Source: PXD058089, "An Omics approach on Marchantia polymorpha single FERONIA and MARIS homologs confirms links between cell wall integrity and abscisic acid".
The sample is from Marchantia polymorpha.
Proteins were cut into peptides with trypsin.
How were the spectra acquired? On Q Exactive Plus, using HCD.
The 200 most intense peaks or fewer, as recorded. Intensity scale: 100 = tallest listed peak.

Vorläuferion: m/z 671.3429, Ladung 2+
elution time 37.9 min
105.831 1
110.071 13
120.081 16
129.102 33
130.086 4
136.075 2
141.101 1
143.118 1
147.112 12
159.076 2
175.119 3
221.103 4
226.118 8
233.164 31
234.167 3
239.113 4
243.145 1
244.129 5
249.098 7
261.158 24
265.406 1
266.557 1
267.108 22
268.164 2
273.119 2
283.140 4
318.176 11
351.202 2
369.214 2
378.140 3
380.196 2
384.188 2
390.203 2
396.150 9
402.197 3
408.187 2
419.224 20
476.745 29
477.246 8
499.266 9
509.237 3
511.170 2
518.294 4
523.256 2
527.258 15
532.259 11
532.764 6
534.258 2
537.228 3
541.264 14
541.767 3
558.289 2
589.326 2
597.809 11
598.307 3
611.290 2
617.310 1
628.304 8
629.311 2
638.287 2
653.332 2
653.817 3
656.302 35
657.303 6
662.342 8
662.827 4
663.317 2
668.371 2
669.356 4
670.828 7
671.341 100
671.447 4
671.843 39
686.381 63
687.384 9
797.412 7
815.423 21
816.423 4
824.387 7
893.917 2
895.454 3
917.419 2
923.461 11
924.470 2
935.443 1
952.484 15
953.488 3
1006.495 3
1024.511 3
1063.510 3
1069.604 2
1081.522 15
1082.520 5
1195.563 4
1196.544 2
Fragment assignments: 147.112 y1 +K, 318.176 y3 +GN, 419.224 y4 +T, 518.294 y5 +V, 589.326 y6 +A, 686.381 y7 +P, 815.423 y8 +E, 952.484 y9 +H, 476.745 y9^2, 597.809 y11^2 +LE, 261.158 b2 +FL, 390.203 b3 +E, 527.258 b4 +H, 656.302 b5 +E, 824.387 b7 +PA, 923.461 b8 +V, 1024.511 b9 +T, 1081.522 b10 +G, 541.264 b10^2, 1195.563 b11 +N, 129.102 y1-H2O, 130.086 y1-NH3, 244.129 y2-NH3, 402.197 y4-NH3, 668.371 y7-H2O, 669.356 y7-NH3, 797.412 y8-H2O, 935.443 y9-NH3, 243.145 b2-H2O, 638.287 b5-H2O, 1006.495 b9-H2O, 1063.510 b10-H2O, 532.259 b10-H2O^2, 233.164 a2, 499.266 a4, 628.304 a5, 662.342 parent-H2O^2, 662.827 parent-NH3^2, 671.341 parent^2, 159.076 int. TG, 239.113 int. EH-CO, 249.098 int. EH-H2O, 267.108 int. EH, 268.164 int. PAV, 273.119 int. TGN, 369.214 int. PAVT, 378.140 int. EHE-H2O, 396.150 int. EHE, 509.237 int. LEHE, 110.071 imm. H, 120.081 imm. F, 234.167 a2 13C, 477.246 y9^2 13C, 532.764 b10-H2O^2 13C, 541.767 b10^2 13C, 598.307 y11^2 13C, 629.311 a5 13C, 657.303 b5 13C, 671.843 parent^2 13C, 687.384 y7 13C, 816.423 y8 13C, 924.470 b8 13C, 953.488 y9 13C, 1082.520 b10 13C
Rank 1: FLEHEPAVTGNK (99%)
Modifications: none
Elemental formula: C60H92N16O19
Theoretical neutral mass: 1340.6725 Da
Explained intensity: 91%
Bond coverage: 11 of 11
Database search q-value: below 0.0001
Source protein: Uncharacterized protein (AXG93_2265s1120, A0A176WDM4)
Protein positions: 462-473